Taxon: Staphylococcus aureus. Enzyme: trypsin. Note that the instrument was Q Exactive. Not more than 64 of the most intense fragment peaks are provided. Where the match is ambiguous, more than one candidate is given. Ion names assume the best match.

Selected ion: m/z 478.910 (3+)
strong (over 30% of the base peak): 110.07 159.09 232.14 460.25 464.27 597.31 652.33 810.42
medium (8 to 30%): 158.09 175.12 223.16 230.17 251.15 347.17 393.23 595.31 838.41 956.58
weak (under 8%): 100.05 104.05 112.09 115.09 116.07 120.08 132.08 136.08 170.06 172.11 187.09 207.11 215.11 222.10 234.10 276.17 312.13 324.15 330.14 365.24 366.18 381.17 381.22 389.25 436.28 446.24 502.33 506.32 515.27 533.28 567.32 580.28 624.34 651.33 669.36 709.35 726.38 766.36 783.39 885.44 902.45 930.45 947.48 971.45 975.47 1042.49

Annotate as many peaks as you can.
{"175.12": "y1 +R", "232.14": "y2 +G", "347.17": "y3 +D", "460.25": "y4 +L", "597.31": "y5 +H", "783.39": "y6 +W", "971.45": "y8 +MG", "1042.49": "y9 +A", "393.23": "b1 +[+229.1629]-Y", "464.27": "b2 +A", "595.31": "b3 +M", "652.33": "b4 +G", "838.41": "b5 +W", "975.47": "b6 +H", "158.09": "y1-NH3", "215.11": "y2-NH3", "330.14": "y3-NH3", "580.28": "y5-NH3", "766.36": "y6-NH3", "365.24": "a1", "436.28": "a2", "567.32": "a3", "624.34": "a4", "810.42": "a5", "947.48": "a6", "223.16": "internal-HL-CO", "251.15": "internal-HL", "324.15": "internal-WH", "366.18": "internal-HLD", "381.17": "internal-GWH", "104.05": "immonium M", "110.07": "immonium H", "112.09": "immonium R-NH3", "136.08": "immonium Y", "159.09": "immonium W", "230.17": "tag ion"}

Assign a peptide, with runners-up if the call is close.
[+229.1629]-YAMGWHLDGR, secure

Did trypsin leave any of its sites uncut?
No site was missed.

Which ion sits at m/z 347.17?
Ion y3 is the peak at m/z 347.17: the last 3 residues (DGR), charge 1+.

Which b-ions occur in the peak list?
b1, b2, b3, b4, b5 and b6.

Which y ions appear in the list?
y1, y2, y3, y4, y5, y6, y8 and y9.